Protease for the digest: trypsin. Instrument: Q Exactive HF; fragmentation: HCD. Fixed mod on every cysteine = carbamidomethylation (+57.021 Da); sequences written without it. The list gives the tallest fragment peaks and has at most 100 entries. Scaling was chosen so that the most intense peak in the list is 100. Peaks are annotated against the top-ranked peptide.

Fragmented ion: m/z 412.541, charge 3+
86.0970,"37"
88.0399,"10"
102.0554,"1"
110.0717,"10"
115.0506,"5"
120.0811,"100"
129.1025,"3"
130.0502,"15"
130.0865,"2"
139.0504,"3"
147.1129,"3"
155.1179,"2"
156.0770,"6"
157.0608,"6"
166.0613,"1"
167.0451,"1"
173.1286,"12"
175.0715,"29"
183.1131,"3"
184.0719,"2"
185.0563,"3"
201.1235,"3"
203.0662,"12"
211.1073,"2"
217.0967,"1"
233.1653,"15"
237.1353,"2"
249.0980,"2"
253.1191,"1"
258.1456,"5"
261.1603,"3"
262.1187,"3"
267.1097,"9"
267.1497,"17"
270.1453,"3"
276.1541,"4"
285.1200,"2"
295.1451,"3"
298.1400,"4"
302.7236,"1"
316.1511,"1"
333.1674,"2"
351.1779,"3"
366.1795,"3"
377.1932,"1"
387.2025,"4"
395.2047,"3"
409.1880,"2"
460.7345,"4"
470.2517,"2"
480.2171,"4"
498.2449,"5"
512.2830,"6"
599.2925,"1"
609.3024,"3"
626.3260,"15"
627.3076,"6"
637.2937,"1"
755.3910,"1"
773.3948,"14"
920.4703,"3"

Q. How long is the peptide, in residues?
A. 10 residues long.

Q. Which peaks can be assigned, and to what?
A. y1 +K = 147.1129, y2 +E = 276.1541, y4 +VH = 512.2830, y5 +N = 626.3260, y6 +F = 773.3948, y6^2 = 387.2025, y7 +F = 920.4703, y7^2 = 460.7345, b2 +DS = 203.0662, b3 +L = 316.1511, y1-18 = 129.1025, y1-17 = 130.0865, y2-18 = 258.1456, y3-18 = 395.2047, y5-17 = 609.3024, y6-18 = 755.3910, b2-18 = 185.0563, b3-18 = 298.1400, a1 = 88.0399, a2 = 175.0715, int SL-28 = 173.1286, int SL-18 = 183.1131, int SL = 201.1235, int LF-28 = 233.1653, int VH = 237.1353, int HE-18 = 249.0980, int LF = 261.1603, int FN = 262.1187, int HE = 267.1097, int FF-28 = 267.1497, int FF = 295.1451, int NVH = 351.1779, int VHE = 366.1795, int FFN = 409.1880, int NVHE = 480.2171, int FNVH = 498.2449, imm. L/I = 86.0970, imm. E = 102.0554, imm. H = 110.0717, imm. F = 120.0811

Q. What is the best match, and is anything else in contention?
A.
* DSLFFNVHEK (firm)

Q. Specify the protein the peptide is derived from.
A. Vitellogenin-3 (vit-3, Q9N4J2, Caenorhabditis elegans), residues 167 to 176 (not unique: other genes encoding it, 2).

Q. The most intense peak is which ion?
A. m/z 120.0811 is assigned as imm. F, that is, the immonium ion of phenylalanine.

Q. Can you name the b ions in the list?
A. b2 and b3.